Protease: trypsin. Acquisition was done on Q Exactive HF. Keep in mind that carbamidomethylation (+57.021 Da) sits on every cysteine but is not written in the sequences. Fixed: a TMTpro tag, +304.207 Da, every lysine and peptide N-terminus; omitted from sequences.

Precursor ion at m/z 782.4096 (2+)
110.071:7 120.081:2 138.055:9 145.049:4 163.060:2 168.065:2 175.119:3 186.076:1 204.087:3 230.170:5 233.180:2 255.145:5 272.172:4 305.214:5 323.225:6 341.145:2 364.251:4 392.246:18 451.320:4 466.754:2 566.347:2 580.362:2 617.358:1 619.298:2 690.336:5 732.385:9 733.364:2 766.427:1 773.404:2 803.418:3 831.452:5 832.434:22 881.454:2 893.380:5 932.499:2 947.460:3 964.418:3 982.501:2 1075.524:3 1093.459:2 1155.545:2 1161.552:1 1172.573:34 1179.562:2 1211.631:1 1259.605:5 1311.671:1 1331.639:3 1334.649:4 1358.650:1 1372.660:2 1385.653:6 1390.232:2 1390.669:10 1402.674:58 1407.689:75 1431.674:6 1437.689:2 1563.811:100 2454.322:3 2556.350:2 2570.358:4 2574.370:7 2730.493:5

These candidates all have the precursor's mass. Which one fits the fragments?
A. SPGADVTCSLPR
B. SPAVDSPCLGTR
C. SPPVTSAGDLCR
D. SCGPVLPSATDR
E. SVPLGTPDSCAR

Choose A, SPGADVTCSLPR.

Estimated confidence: very strong, 99%
Ion assignments: y1 175.119 | y2 272.172 | y6 733.364 | y7 832.434 | y8 947.460 | y10 1075.524 | y11 1172.573 | b1 392.246 | b4 617.358 | b5 732.385 | b6 831.452 | b7 932.499 | b9 1179.562 | y2-NH3 255.145 | y11-NH3 1155.545 | b9-H2O 1161.552 | a1 364.251 | prec-H2O++ 773.404 | prec 1563.811 | int(PGAD) 341.145 | whole tag 305.214